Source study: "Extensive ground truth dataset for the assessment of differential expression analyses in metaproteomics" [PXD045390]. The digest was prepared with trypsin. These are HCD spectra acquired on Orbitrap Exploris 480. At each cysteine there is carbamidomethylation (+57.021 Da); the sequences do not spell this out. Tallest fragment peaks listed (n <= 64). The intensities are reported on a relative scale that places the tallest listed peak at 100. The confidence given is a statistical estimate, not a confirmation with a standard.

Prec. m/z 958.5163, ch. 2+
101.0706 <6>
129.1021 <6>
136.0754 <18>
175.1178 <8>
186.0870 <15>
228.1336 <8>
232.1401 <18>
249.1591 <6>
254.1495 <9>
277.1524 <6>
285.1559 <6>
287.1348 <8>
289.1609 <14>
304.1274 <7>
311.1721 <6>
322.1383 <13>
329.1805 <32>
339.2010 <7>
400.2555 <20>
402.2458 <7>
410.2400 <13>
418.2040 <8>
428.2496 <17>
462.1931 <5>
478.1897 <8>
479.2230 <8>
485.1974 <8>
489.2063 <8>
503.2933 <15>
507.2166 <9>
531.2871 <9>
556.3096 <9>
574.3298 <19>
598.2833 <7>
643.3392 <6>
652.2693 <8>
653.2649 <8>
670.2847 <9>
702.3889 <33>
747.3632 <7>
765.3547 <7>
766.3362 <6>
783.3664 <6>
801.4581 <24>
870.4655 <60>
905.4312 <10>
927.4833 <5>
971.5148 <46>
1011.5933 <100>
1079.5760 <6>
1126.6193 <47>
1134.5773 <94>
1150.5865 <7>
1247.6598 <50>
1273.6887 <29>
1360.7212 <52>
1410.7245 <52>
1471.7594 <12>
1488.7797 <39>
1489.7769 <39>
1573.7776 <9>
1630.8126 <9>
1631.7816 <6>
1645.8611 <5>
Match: ASLGVQSFDPIVQATINR - confident
Molecular formula: C84H138N24O27 | Precursor mass error: +0.9 ppm | Explained intensity: 51% | Bonds covered: 13 of 17
Explained peaks: 101.0706 imm. Q; 175.1178 y1; 228.1336 internal VQ; 254.1495 b3-H2O; 285.1559 internal GVQ; 289.1609 y2; 311.1721 b4-H2O; 329.1805 b4; 400.2555 a5; 402.2458 y3; 410.2400 b5-H2O; 428.2496 b5; 478.1897 internal QSFD; 503.2933 y4; 556.3096 b6; 574.3298 y5; 643.3392 b7; 702.3889 y6; 801.4581 y7; 905.4312 b9; 1011.5933 y9; 1126.6193 y10; 1273.6887 y11; 1360.7212 y12; 1471.7594 y13-NH3; 1488.7797 y13; 1489.7769 y13+i
Probable co-eluting peptide: GQTGYYIYTPLELADGR, 2+, precursor 958.97. Ions: 186.0870 b2; 232.1401 y2; 287.1348 b3; 418.2040 y4; 507.2166 b5; 531.2871 y5; 670.2847 b6; 783.3664 b7; 870.4655 y8; 971.5148 y9; 1134.5773 y10; 1247.6598 y11; 1410.7245 y12; 1573.7776 y13; 1630.8126 y14